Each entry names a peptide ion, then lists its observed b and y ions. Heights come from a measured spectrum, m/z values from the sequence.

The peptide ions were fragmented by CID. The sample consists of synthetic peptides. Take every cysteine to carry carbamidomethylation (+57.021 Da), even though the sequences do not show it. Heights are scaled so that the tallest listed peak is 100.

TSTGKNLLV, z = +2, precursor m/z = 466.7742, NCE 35
189.087=8.0 "b(2)"
231.170=12.0 "y(2)"
351.693=9.0 "b(7)^2+"
372.734=9.0 "y(7)^2+"
408.235=100.0 "b(8)^2+"
416.250=2.0 "y(8)^2+"
458.297=19.0 "y(4)"
475.251=3.0 "b(5)"
589.294=1.0 "b(6)"
643.414=9.0 "y(6)"
702.378=23.0 "b(7)"
744.461=25.0 "y(7)"
815.462=42.0 "b(8)"

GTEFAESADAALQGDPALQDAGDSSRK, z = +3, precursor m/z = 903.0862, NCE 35
288.119=5.0 "b(3)"
296.656=2.0 "y(5)^2+"
303.214=2.0 "y(2)"
360.685=3.0 "y(7)^2+"
390.246=2.0 "y(3)"
418.199=2.0 "y(8)^2+"
435.187=3.0 "b(4)"
477.278=7.0 "y(4)"
482.228=7.0 "y(9)^2+"
506.225=7.0 "b(5)"
538.770=7.0 "y(10)^2+"
574.289=2.0 "y(11)^2+"
592.305=2.0 "y(5)"
622.815=51.0 "y(12)^2+"
635.267=7.0 "b(6)"
649.326=6.0 "y(6)"
680.329=4.0 "y(13)^2+"
708.839=63.0 "y(14)^2+"
720.363=6.0 "y(7)"
722.299=14.0 "b(7)"
772.869=37.0 "y(15)^2+"
793.336=13.0 "b(8)"
829.411=61.0 "y(16)^2+"
835.390=10.0 "y(8)"
864.929=53.0 "y(17)^2+"
908.363=1.0 "b(9)"
957.961=87.0 "y(19)^2+"
963.449=7.0 "y(9)"
979.400=16.0 "b(10)"
993.480=74.0 "y(20)^2+"
1036.996=95.0 "y(21)^2+"
1050.438=12.0 "b(11)"
1076.533=27.0 "y(10)"
1101.517=100.0 "y(22)^2+"
1137.036=72.0 "y(23)^2+"
1147.570=9.0 "y(11)"
1163.521=17.0 "b(12)"
1210.570=48.0 "y(24)^2+"
1244.623=12.0 "y(12)"
1275.091=6.0 "y(25)^2+"
1281.073=4.0 "b(26)^2+"
1291.580=11.0 "b(13)"
1348.602=7.0 "b(14)"
1359.650=2.0 "y(13)"
1416.671=1.0 "y(14)"
1463.629=8.0 "b(15)"
1560.681=2.0 "b(16)"
1631.718=3.0 "b(17)"
1744.802=1.0 "b(18)"
1872.861=2.0 "b(19)"

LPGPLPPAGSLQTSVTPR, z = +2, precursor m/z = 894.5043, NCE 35
365.218=7.0 "b(4)"
373.219=2.0 "y(3)"
478.302=11.0 "b(5)"
559.320=2.0 "y(5)"
607.330=2.0 "y(12)^2+"
655.857=100.0 "y(13)^2+"
660.367=3.0 "y(6)"
712.399=2.0 "y(14)^2+"
743.445=3.0 "b(8)"
760.925=2.0 "y(15)^2+"
788.426=3.0 "y(7)"
789.436=29.0 "y(16)^2+"
800.466=1.0 "b(9)"
837.962=33.0 "y(17)^2+"
901.510=2.0 "y(8)"
988.542=2.0 "y(9)"
1045.564=8.0 "y(10)"
1116.601=3.0 "y(11)"
1128.641=1.0 "b(12)"
1213.654=11.0 "y(12)"
1310.706=60.0 "y(13)"
1415.789=3.0 "b(15)"
1423.790=1.0 "y(14)"
1516.837=1.0 "b(16)"
1577.865=4.0 "y(16)"

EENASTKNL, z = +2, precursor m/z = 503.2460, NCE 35
246.145=34.0 "y(2)"
259.092=12.4 "b(2)"
317.182=4.1 "y(6)^2+"
373.135=4.1 "b(3)"
374.240=41.2 "y(3)"
380.677=4.1 "b(7)^2+"
437.699=33.0 "b(8)^2+"
438.725=2.1 "y(8)^2+"
444.173=11.3 "b(4)"
475.287=41.2 "y(4)"
531.205=5.2 "b(5)"
562.320=100.0 "y(5)"
632.252=6.2 "b(6)"
633.357=21.7 "y(6)"
747.400=34.0 "y(7)"
760.347=28.9 "b(7)"
874.390=12.4 "b(8)"
876.442=4.1 "y(8)"

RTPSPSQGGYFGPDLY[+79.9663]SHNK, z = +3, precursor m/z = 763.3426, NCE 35
258.156=1.0 "b(2)"
261.156=2.0 "y(2)"
270.150=4.0 "b(5)^2+"
313.666=4.0 "b(6)^2+"
355.209=5.0 "b(3)"
364.642=2.0 "y(5)^2+"
398.215=5.0 "y(3)"
406.206=4.0 "b(8)^2+"
421.184=8.0 "y(6)^2+"
434.717=11.0 "b(9)^2+"
442.241=17.0 "b(4)"
478.697=5.0 "y(7)^2+"
485.247=20.0 "y(4)"
516.249=13.0 "b(10)^2+"
527.224=52.0 "y(8)^2+"
539.294=3.0 "b(5)"
555.734=100.0 "y(9)^2+"
589.783=23.0 "b(11)^2+"
618.294=38.0 "b(12)^2+"
626.326=12.0 "b(6)"
629.269=61.0 "y(10)^2+"
666.820=12.0 "b(13)^2+"
710.800=13.0 "y(11)^2+"
724.334=22.0 "b(14)^2+"
728.276=71.0 "y(5)"
739.311=12.0 "y(12)^2+"
754.384=88.0 "b(7)"
767.822=1.0 "y(13)^2+"
780.876=12.0 "b(15)^2+"
811.406=10.0 "b(8)"
831.851=5.0 "y(14)^2+"
841.360=19.0 "y(6)"
868.427=27.0 "b(9)"
875.367=18.0 "y(15)^2+"
902.391=10.0 "b(16)^2+"
923.893=20.0 "y(16)^2+"
956.387=12.0 "y(7)"
967.409=3.0 "y(17)^2+"
1014.436=14.0 "b(18)^2+"
1015.936=9.0 "y(18)^2+"
1031.490=70.0 "b(10)"
1053.440=74.0 "y(8)"
1066.460=9.0 "y(19)^2+"
1071.458=19.0 "b(19)^2+"
1110.462=61.0 "y(9)"
1178.559=53.0 "b(11)"
1235.580=40.0 "b(12)"
1257.530=18.0 "y(10)"
1420.593=2.0 "y(11)"
1447.660=4.0 "b(14)"
1534.636=3.0 "y(13)"

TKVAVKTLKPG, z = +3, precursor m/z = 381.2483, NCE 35
173.092=16.0 "y(2)"
230.150=13.0 "b(2)"
258.163=18.0 "y(5)^2+"
301.187=11.0 "y(3)"
314.213=9.0 "b(6)^2+"
322.211=10.0 "y(6)^2+"
329.218=5.0 "b(3)"
364.737=3.0 "b(7)^2+"
371.745=4.0 "y(7)^2+"
400.255=7.0 "b(4)"
407.263=15.0 "y(8)^2+"
414.271=15.0 "y(4)"
456.797=100.0 "y(9)^2+"
485.326=6.0 "b(9)^2+"
499.324=29.0 "b(5)"
515.319=37.0 "y(5)"
520.845=8.0 "y(10)^2+"
627.419=14.0 "b(6)"
643.414=4.0 "y(6)"
742.482=2.0 "y(7)"

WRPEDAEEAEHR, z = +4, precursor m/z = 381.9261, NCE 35
156.593=6.0 "y(2)^2+"
171.424=5.0 "y(4)^3+"
175.119=3.0 "y(1)"
221.114=2.0 "y(3)^2+"
256.632=12.0 "y(4)^2+"
281.131=3.0 "y(7)^3+"
285.145=4.0 "b(4)^2+"
312.178=20.0 "y(2)"
319.474=2.0 "y(8)^3+"
321.154=8.0 "y(5)^2+"
342.659=6.0 "b(5)^2+"
343.188=8.0 "b(2)"
385.675=2.0 "y(6)^2+"
394.839=29.0 "y(10)^3+"
421.194=21.0 "y(7)^2+"
441.220=21.0 "y(3)"
442.698=7.0 "b(7)^2+"
446.873=100.0 "y(11)^3+"
450.862=3.0 "b(11)^3+"
478.707=22.0 "y(8)^2+"
507.220=5.0 "b(8)^2+"
512.258=6.0 "y(4)"
542.738=1.0 "b(9)^2+"
543.228=6.0 "y(9)^2+"
569.283=2.0 "b(4)"
591.755=4.0 "y(10)^2+"
641.300=3.0 "y(5)"

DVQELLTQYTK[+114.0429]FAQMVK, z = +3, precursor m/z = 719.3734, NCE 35
215.103=8.3 "b(2)"
246.181=5.0 "y(2)"
253.144=1.7 "y(4)^2+"
288.662=3.3 "y(5)^2+"
343.161=13.3 "b(3)"
362.197=3.3 "y(6)^2+"
377.222=11.7 "y(3)"
472.204=25.0 "b(4)"
483.265=45.0 "y(7)^2+"
505.280=21.7 "y(4)"
533.789=33.3 "y(8)^2+"
576.317=31.7 "y(5)"
585.288=45.0 "b(5)"
615.321=55.0 "y(9)^2+"
679.350=31.7 "y(10)^2+"
698.372=63.3 "b(6)"
723.386=10.0 "y(6)"
729.874=45.0 "y(11)^2+"
786.416=70.0 "y(12)^2+"
790.901=23.3 "b(12)^2+"
799.420=20.0 "b(7)"
826.420=20.0 "b(13)^2+"
842.958=46.7 "y(13)^2+"
890.449=20.0 "b(14)^2+"
907.479=100.0 "y(14)^2+"
927.478=23.3 "b(8)"
955.969=28.3 "b(15)^2+"
965.524=11.7 "y(7)"
971.509=78.3 "y(15)^2+"
1005.504=21.7 "b(16)^2+"
1066.571=8.3 "y(8)"
1090.542=11.7 "b(9)"
1191.589=11.7 "b(10)"
1229.635=3.3 "y(9)"
1433.727=5.0 "b(11)"

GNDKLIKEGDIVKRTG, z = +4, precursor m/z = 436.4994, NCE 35
172.072=3.0 "b(2)"
231.145=2.0 "y(4)^2+"
280.679=5.0 "y(5)^2+"
287.099=3.0 "b(3)"
333.188=4.0 "y(3)"
337.221=42.0 "y(6)^2+"
357.521=2.0 "b(10)^3+"
368.212=12.0 "y(10)^3+"
385.232=2.0 "b(7)^2+"
395.215=2.0 "b(11)^3+"
405.907=7.0 "y(11)^3+"
415.194=7.0 "b(4)"
423.246=14.0 "y(8)^2+"
428.238=23.0 "b(12)^3+"
443.601=3.0 "y(12)^3+"
449.753=2.0 "b(8)^2+"
461.283=26.0 "y(4)"
470.937=1.0 "b(13)^3+"
486.300=46.0 "y(13)^3+"
487.767=27.0 "y(9)^2+"
522.970=2.0 "b(14)^3+"
524.642=100.0 "y(14)^3+"
528.278=12.0 "b(5)"
535.777=26.0 "b(10)^2+"
551.814=29.0 "y(10)^2+"
556.653=5.0 "b(15)^3+"
560.352=10.0 "y(5)"
562.656=5.0 "y(15)^3+"
592.320=6.0 "b(11)^2+"
608.356=9.0 "y(11)^2+"
641.362=13.0 "b(6)"
664.898=12.0 "y(12)^2+"
673.436=2.0 "y(6)"
769.457=1.0 "b(7)"